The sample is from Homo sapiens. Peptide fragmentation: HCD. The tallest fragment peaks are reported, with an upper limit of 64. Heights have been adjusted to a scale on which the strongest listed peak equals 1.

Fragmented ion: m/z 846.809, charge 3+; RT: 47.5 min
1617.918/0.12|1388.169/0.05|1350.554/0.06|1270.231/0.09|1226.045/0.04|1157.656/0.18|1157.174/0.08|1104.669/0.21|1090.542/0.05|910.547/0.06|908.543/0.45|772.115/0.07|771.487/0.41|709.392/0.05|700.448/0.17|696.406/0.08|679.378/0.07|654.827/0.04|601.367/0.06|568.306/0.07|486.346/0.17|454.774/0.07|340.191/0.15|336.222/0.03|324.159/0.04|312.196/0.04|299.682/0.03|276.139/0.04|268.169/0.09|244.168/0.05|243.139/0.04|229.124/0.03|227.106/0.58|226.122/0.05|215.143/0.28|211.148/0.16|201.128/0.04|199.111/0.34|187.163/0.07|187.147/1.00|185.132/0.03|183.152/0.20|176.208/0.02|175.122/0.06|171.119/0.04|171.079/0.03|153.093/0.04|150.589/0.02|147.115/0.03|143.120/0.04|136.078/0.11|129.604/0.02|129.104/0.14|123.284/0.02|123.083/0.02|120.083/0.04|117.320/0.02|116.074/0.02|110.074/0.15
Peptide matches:
1. PEPLELDKPISTNPVHAVDVVLR - good, 90%
PTMs: none
Calculated mass: 2537.3853 Da
Backbone bonds with an ion: 10 of 22
From protein: Protein argonaute-3 (AGO3, Q9H9G7)
Residues: 146-168
Organism: Homo sapiens
Measured neutral mass: 2537.405 Da
Stretches of unproven order: P1-E2, L4-L6, D7-N13, P14-V15, V20-L22
Peak labels:
1617.918/0.12 [none]|1388.169/0.05 [none]|1350.554/0.06 [none]|1270.231/0.09 [none]|1226.045/0.04 [none]|1157.656/0.18 [none]|1157.174/0.08 [none]|1104.669/0.21 [y10]|1090.542/0.05 [none]|910.547/0.06 [none]|908.543/0.45 [y8]|772.115/0.07 [none]|771.487/0.41 [y7]|709.392/0.05 [none]|700.448/0.17 [y6]|696.406/0.08 [int(PLELDK)]|679.378/0.07 [b6]|654.827/0.04 [none]|601.367/0.06 [y5]|568.306/0.07 [int(PLELD)]|486.346/0.17 [y4]|454.774/0.07 [y8^2+]|340.191/0.15 [int(EPL)]|336.222/0.03 [none]|324.159/0.04 [b3]|312.196/0.04 [none]|299.682/0.03 [none]|276.139/0.04 [none]|268.169/0.09 [none]|244.168/0.05 [none]|243.139/0.04 [int(LE)]|229.124/0.03 [none]|227.106/0.58 [b2]|226.122/0.05 [none]|215.143/0.28 [int(LE-28)]|211.148/0.16 [int(PL)]|201.128/0.04 [int(IS)]|199.111/0.34 [a2]|187.163/0.07 [none]|187.147/1.00 [none]|185.132/0.03 [none]|183.152/0.20 [int(PL-28)]|176.208/0.02 [none]|175.122/0.06 [y1]|171.119/0.04 [none]|171.079/0.03 [none]|153.093/0.04 [none]|150.589/0.02 [none]|147.115/0.03 [none]|143.120/0.04 [none]|136.078/0.11 [none]|129.604/0.02 [none]|129.104/0.14 [none]|123.284/0.02 [none]|123.083/0.02 [none]|120.083/0.04 [none]|117.320/0.02 [none]|116.074/0.02 [none]|110.074/0.15 [immonium H]